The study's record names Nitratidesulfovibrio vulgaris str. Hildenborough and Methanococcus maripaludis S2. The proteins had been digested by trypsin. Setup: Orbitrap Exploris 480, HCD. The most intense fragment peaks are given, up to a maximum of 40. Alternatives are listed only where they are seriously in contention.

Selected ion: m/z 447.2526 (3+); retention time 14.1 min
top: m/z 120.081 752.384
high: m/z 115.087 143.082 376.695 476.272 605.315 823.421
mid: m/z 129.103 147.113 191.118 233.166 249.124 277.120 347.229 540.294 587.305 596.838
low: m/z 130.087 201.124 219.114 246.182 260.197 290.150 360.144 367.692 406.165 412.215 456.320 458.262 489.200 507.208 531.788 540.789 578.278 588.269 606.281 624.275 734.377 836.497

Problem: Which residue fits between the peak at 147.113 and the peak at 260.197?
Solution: The two peaks differ by 113.084; this matches leucine or isoleucine (L/I), residue mass 113.084.

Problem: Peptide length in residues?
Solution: Its length is 11 residues.

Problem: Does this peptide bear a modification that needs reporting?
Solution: The answer is no.

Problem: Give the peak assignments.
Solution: 147.113 = y1 +K, 260.197 = y2 +L, 456.320 = y4 +PV, 836.497 = y7 +KDH, 540.294 = y9 2+ +NE, 596.838 = y10 2+ +L, 129.103 = y1-H2O, 130.087 = y1-NH3, 531.788 = y9-NH3 2+, 233.166 = a2, 120.081 = F immonium

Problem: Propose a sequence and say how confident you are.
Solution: FLNEKDHPVLK (confidence 0.99)
Probable second peptide in the scan: AAFEETVK (2+, m/z 447.73): 143.082 = b2, 246.182 = y2, 290.150 = b3, 347.229 = y3, 476.272 = y4, 605.315 = y5, 752.384 = y6, 823.421 = y7